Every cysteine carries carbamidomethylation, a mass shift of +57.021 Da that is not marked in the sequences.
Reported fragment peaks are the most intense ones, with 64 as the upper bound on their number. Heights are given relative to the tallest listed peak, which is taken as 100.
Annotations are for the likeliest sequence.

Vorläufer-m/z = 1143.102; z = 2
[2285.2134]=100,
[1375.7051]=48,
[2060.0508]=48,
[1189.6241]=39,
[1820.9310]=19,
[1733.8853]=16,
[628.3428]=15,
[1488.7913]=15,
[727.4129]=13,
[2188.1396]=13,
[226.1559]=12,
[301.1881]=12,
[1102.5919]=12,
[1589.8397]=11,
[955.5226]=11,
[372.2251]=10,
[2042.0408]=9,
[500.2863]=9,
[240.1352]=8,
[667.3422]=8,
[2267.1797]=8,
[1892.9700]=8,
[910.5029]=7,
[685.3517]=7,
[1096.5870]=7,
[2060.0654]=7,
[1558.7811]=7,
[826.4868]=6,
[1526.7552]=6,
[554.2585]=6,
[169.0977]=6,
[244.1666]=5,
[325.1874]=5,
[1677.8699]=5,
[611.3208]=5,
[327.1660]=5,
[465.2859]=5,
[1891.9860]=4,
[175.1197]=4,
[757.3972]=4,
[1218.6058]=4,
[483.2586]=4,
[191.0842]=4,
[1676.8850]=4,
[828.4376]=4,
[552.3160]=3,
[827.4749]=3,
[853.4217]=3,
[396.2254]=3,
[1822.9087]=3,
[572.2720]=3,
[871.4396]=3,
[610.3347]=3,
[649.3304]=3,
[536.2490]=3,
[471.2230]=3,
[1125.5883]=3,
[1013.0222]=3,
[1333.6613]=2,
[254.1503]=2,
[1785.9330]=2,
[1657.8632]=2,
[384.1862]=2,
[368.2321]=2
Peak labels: y2 +PK (244.17) | y3 +G (301.19) | y4 +A (372.23) | y5 +Q (500.29) | y6 +Q (628.34) | y7 +V (727.41) | y8 +V (826.49) | y9 +E (955.52) | y10 +F (1102.59) | y11 +S (1189.62) | y12 +W (1375.71) | y13 +L (1488.79) | y14 +T (1589.84) | y15 +S (1676.89) | y16 +G (1733.89) | y17 +S (1820.93) | y20 +PAA (2060.05) | y21 +K (2188.14) | b2 +PK (226.16) | b5 +PAA (465.29) | b6 +S (552.32) | b10 (910.50) | b11 +W (1096.59) | b16 (1657.86) | b17 +Q (1785.93) | b20 +QAG (2042.04) | y5-17 (483.26) | y6-17 (611.32) | p (2285.21) | PA internal (169.10) | PAA internal (240.14) | PAAS internal (327.17) | KPAA internal (368.23) | PAASG internal (384.19) | PAASGS internal (471.22)
Best hit: PKPAASGSTLWSFEVVQQAGPK
Estimated confidence: 99%
Calculated mass: 2284.1852 Da
Share of listed intensity explained: 79%
Cleavages seen: 18 of 21
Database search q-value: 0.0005
Observed mass: 2284.189 Da

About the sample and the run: The sample was prepared from Streptomyces rimosus subsp. rimosus. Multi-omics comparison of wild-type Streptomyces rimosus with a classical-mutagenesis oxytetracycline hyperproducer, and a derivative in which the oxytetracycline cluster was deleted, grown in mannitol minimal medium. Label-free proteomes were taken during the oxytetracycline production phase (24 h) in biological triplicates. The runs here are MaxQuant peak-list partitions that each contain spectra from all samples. The sample: material: cells. The peptides result from digestion with trypsin. Spectra were acquired on Q Exactive HF. Note that fragments of known charge are reported as if singly charged.